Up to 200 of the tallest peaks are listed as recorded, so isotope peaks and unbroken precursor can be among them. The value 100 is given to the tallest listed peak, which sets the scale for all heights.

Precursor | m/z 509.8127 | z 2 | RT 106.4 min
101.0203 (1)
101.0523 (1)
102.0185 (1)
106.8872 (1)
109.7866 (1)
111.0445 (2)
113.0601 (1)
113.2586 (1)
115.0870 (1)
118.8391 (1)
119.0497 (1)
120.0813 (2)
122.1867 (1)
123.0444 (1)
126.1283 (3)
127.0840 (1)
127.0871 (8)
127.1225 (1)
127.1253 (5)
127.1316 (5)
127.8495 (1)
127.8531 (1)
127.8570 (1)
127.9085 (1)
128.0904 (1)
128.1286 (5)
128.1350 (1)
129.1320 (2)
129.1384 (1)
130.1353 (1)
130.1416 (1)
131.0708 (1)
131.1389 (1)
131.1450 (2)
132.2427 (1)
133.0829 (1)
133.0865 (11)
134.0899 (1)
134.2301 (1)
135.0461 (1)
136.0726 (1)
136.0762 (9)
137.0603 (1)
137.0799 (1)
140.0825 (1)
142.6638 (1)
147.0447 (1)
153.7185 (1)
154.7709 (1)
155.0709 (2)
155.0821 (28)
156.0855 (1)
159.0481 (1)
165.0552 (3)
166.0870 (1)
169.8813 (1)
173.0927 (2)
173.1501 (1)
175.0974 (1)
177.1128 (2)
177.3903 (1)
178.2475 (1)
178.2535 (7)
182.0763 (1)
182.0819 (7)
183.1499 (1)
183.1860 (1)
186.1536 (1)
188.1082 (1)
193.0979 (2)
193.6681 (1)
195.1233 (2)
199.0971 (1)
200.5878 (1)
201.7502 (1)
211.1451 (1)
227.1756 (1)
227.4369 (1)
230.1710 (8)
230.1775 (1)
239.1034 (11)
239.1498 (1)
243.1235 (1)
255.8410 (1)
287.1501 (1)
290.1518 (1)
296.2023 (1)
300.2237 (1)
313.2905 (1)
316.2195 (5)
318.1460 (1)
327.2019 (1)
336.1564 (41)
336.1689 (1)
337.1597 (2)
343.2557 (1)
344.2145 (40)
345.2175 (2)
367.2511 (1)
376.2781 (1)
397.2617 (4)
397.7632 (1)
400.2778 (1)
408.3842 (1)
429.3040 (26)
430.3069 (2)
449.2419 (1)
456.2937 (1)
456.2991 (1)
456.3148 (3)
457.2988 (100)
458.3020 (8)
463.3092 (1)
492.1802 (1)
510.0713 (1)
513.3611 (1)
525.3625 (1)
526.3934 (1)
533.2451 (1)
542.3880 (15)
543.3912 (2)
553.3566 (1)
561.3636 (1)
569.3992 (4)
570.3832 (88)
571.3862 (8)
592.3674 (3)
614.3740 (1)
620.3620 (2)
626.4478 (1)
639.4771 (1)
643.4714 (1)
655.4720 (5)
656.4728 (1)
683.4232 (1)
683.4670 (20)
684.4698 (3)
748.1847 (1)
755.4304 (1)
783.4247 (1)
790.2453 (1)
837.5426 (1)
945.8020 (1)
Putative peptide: (tmt)-NLIIPGY 0.99
PTMs: a TMT 6/10/11-plex tag on the N-terminus
Calculated monoisotopic mass: 1017.6062 Da
Precursor error: +4.6 ppm
Backbone bonds with an ion: 6 of 6
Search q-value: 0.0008
Source protein: CO dehydrogenase/acetyl-CoA synthase delta subunit, TIM barrel (Dhaf_2796, B8FXA1)
Protein's organism: Desulfitobacterium hafniense
Precursor neutral mass: 1017.611 Da
Termini: one end was not made by the enzyme
Peak labels:
m/z 182.0819: y1
m/z 239.1034: y2
m/z 336.1564: y3
m/z 449.2419: y4
m/z 344.2145: b1
m/z 457.2988: b2
m/z 570.3832: b3
m/z 683.4670: b4
m/z 837.5426: b6
m/z 318.1460: y3-H2O
m/z 553.3566: b3-NH3
m/z 316.2195: a1
m/z 429.3040: a2
m/z 542.3880: a3
m/z 655.4720: a4
m/z 127.0871: int(PG-CO)
m/z 155.0821: int(PG)
m/z 183.1499: int(IP-CO)
m/z 211.1451: int(IP)
m/z 227.1756: int(LI)
m/z 136.0762: imm. Y
m/z 230.1710: intact tag
m/z 126.1283: tag reporter
m/z 127.1225: tag reporter
m/z 127.1253: tag reporter
m/z 127.1316: tag reporter
m/z 128.1286: tag reporter
m/z 128.1350: tag reporter
m/z 129.1320: tag reporter
m/z 129.1384: tag reporter
m/z 130.1353: tag reporter
m/z 130.1416: tag reporter
m/z 131.1389: tag reporter
m/z 131.1450: tag reporter
m/z 137.0799: imm. Y iso1
m/z 156.0855: int(PG) iso1
m/z 337.1597: y3 iso1
m/z 345.2175: b1 iso1
m/z 430.3069: a2 iso1
m/z 458.3020: b2 iso1
m/z 543.3912: a3 iso1
m/z 571.3862: b3 iso1
m/z 656.4728: a4 iso1
m/z 684.4698: b4 iso1

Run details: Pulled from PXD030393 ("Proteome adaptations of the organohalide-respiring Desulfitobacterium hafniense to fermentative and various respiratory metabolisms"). The origin of the sample is Desulfitobacterium hafniense DCB-2. Recorded for this sample: strain: DCB-2; material: cells; extract: OFF-Gel peptide fraction; fraction: 03. The enzyme used for digestion was trypsin. Spectra were acquired by HCD fragmentation; the instrument was Orbitrap Fusion Lumos.